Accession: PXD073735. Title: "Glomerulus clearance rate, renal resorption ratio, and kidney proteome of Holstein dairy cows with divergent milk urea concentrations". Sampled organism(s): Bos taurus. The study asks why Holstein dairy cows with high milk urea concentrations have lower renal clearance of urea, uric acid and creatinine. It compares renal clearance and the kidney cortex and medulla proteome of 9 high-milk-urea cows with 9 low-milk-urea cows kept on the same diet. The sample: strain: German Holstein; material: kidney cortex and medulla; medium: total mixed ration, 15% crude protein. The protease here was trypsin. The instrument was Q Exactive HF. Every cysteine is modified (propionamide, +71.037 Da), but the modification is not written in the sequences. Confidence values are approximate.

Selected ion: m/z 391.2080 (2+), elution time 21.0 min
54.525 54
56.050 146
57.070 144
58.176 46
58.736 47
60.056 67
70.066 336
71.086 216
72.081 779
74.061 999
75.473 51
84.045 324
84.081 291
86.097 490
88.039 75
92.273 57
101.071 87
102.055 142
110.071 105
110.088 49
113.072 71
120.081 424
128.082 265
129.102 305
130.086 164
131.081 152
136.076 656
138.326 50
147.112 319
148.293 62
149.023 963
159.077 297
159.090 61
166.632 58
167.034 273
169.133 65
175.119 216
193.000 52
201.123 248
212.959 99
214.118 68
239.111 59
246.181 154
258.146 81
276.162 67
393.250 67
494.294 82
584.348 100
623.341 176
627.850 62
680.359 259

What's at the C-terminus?
Lysine, written K.

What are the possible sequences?
TGETFVK (99%)

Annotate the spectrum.
72.08 is V immonium, 74.06 is a1, 84.05 is E-H2O immonium, 84.08 is K-NH3 immonium, 102.06 is E immonium, 120.08 is F immonium, 129.10 is y1-H2O, 130.09 is y1-NH3, 131.08 is a2, 147.11 is y1, 159.08 is b2, 246.18 is y2, 393.25 is y3, 494.29 is y4, 623.34 is y5, 680.36 is y6

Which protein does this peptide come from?
Dedicator of cytokinesis 1 (DOCK1, F1MIX6), residues 1187 to 1193.

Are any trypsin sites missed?
There are none.